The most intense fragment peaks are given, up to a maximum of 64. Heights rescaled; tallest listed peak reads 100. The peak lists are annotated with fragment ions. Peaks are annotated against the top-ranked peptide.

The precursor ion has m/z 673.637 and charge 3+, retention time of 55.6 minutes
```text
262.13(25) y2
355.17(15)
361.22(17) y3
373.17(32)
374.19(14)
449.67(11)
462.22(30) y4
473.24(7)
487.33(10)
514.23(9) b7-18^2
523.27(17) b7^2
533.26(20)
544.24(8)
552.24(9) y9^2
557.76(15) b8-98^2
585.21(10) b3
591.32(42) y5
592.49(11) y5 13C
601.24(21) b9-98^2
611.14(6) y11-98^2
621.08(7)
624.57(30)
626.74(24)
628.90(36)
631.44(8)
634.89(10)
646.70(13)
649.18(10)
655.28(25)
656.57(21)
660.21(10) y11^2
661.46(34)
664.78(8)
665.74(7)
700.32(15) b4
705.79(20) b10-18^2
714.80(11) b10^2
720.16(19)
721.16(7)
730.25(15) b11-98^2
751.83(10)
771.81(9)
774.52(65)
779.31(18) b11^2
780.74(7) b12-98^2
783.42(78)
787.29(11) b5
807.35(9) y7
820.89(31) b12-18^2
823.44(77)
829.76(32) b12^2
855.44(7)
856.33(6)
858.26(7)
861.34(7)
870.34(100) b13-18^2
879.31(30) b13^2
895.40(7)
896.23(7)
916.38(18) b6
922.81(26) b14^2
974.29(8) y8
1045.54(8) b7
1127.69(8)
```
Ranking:
* (tmt)-LLEDSEES(ph)SEETVSR (good, 95%)
* (tmt)-LLEDSEESS(ph)EETVSR (speculative, 5%)
Mods: a TMT 6/10/11-plex tag on the N-terminus and phosphorylation on S8
Theoretical neutral mass: 2017.8932 Da
Intensity explained: 46%
Cleavages seen: 11 of 14
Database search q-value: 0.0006
Protein match: Pre-mRNA-splicing factor ATP-dependent RNA helicase DHX16 (DHX16, O60231)
Protein positions: 99-113
Precursor neutral mass: 2017.889 Da

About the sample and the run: Material from Homo sapiens was analysed. Sample conditions: strain: HEK293T; material: cells; extract: phosphopeptide enrichment (Fe-NTA); fraction: 1. Protease: trypsin. Note that the data were acquired on Orbitrap Fusion Lumos with CID fragmentation. Fragment m/z values are accurate only to about 0.5.